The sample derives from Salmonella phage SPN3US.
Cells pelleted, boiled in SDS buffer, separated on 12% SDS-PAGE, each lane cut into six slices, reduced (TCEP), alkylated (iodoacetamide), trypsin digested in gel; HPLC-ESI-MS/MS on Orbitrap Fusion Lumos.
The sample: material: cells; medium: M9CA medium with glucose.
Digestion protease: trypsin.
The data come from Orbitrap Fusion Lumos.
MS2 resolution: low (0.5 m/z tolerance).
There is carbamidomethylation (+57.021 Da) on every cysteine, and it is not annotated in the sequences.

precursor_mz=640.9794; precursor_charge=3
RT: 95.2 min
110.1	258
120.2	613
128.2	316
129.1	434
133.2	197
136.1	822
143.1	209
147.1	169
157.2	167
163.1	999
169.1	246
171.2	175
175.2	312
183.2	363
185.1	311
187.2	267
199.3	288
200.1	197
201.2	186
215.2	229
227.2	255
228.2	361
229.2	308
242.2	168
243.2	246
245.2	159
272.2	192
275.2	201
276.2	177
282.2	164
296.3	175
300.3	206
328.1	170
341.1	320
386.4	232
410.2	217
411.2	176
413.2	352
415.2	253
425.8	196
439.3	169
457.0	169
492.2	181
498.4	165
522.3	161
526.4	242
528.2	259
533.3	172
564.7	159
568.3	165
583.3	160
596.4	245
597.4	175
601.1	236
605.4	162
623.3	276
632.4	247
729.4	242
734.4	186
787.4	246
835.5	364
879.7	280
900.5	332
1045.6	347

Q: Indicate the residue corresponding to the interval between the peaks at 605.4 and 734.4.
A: A difference of 129.0 is observed; it matches glutamate (E), residue mass 129.0.

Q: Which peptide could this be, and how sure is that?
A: DCPQDIM[Oxidation]PLTELFVAR
Est. probability: 0.99

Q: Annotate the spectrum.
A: 175.2 y1, 492.2 y4, 605.4 y5, 734.4 y6, 835.5 y7, 1045.6 y9, 729.4 b6, 157.2 y1-H2O, 228.2 y2-H2O, 120.2 Imm-F

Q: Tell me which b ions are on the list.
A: b6.

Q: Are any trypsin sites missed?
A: Count: 0.